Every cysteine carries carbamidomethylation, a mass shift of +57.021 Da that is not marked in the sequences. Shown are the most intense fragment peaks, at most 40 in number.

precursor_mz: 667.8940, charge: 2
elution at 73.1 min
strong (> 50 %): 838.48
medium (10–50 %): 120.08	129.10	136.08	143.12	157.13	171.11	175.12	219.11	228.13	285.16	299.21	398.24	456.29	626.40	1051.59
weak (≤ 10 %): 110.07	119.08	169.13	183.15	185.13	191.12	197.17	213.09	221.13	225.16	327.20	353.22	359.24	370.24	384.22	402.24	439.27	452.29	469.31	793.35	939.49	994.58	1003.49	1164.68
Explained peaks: 175.12: y1 +R, 359.24: y3 +LA, 456.29: y4 +P, 626.40: y6 +GI, 838.48: y8 +PD, 994.58: y10 +GV, 1051.59: y11 +G, 1164.68: y12 +L, 171.11: b2 +AV, 398.24: b5 +LGG, 439.27: y4-NH3, 143.12: a2, 370.24: a5, 157.13: LA-CO internal, 185.13: LA internal, 213.09: PD internal, 228.13: LGG internal, 327.20: VLGG internal
Best match: AVLGGVPDGIPLAR
Confidence: firm, 99%
Precursor error: +1.2 ppm | Matched intensity: 62% | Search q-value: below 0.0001 | Order not fixed by the main ion series: A1-V2, P7-D8, G9-I10, L12-A13

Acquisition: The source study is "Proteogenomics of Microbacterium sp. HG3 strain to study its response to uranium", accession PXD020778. Source species: Microbacterium sp. Digest: trypsin. Measured on Q Exactive HF.